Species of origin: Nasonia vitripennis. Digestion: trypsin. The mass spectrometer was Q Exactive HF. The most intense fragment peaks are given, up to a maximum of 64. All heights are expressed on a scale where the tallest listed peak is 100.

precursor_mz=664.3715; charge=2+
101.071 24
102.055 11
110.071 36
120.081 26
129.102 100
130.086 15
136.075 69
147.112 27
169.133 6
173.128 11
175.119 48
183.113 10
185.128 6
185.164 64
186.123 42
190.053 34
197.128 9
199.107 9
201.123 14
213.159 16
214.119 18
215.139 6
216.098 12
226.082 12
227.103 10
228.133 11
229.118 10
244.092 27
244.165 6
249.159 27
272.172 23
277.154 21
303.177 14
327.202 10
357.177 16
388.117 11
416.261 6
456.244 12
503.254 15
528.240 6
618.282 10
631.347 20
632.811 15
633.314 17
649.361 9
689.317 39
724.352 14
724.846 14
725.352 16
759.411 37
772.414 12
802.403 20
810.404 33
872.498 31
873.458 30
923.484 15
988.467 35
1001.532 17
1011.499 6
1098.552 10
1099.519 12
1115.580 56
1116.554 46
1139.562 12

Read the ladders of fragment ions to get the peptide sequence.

The precursor, m/z 664.3715 with charge state 2+, has neutral mass 1326.728 Da.

y ions, from the C-terminus, starting at water plus a proton (19.018):
y1 175.119: +156.101 = R
y2 303.177: +128.058 = Q
y3 416.261: +113.084 = L/I
y5 631.347: +215.086 = a gap (could be N + T, or Q + S, in either order)
y6 759.411: +128.064 = Q
y7 872.498: +113.087 = L/I
y8 1001.532: +129.034 = E
y9 1115.580: +114.048 = N
What remains between the final y ion and the whole peptide (MH+)? 212.16 = a gap (could be L/I + V, in either order)

Here is the b series, read from the N-terminus and starting from a proton (1.007):
b2 213.159: +212.152 = a gap (could be L/I + V, in either order)
b3 327.202: +114.043 = N
b4 456.244: +129.042 = E

Reading, N- to C-terminus: <gap 212.152>NELQ<gap 215.086>LQR (unresolved stretches are given as masses). Mass does not tell L from I, so L stands for either.

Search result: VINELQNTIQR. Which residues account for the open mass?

Gap 212.152 -> VI (212.152)
Gap 215.086 -> NT (215.091)
Its calculated mass is 1326.726 Da, and the precursor gives 1326.728.

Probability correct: 99%
Identified fragments:
175.119 → y1 +R
303.177 → y2 +Q
416.261 → y3 +I
631.347 → y5 +NT
759.411 → y6 +Q
872.498 → y7 +L
1001.532 → y8 +E
1115.580 → y9 +N
213.159 → b2 +VI
327.202 → b3 +N
456.244 → b4 +E
1098.552 → y9-NH3
185.164 → a2
357.177 → internal INE
101.071 → Q immonium
102.055 → E immonium
Another precursor seems to contribute: NVQDAIADAEQR (2+), giving b2 214.119, y4 503.254, b5 528.240, y5 618.282, y6 689.317, y7 802.403, y9 988.467